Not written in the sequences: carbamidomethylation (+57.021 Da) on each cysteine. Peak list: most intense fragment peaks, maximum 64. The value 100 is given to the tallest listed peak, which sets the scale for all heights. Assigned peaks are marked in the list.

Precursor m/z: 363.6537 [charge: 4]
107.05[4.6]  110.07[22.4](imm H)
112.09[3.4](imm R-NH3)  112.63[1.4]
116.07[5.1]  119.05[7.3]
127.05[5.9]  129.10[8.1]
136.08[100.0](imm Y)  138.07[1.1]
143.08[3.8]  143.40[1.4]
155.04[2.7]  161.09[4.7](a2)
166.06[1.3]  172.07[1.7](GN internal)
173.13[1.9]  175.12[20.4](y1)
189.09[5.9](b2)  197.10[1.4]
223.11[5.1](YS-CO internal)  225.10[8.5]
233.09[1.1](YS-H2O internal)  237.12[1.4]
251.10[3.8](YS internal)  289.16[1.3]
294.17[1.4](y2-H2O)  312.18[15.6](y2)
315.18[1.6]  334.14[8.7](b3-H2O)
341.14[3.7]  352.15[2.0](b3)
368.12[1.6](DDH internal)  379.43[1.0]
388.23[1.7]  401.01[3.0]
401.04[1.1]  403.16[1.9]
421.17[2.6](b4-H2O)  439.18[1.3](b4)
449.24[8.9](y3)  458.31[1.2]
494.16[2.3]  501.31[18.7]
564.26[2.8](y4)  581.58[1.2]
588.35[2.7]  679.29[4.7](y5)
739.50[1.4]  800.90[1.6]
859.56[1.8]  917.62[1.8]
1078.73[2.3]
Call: STYSYGNDDHHR (99%)
Error: -0.3 ppm; Matched intensity: 67%; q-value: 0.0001; Protein match: DUF3800 domain-containing protein (G4LX23); Protein positions: 283-294

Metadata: Species of origin: Schistosoma mansoni. Experimental condition: material: esophageal fragment; time: adult, 45 days after mouse infection. Cleavage enzyme: trypsin.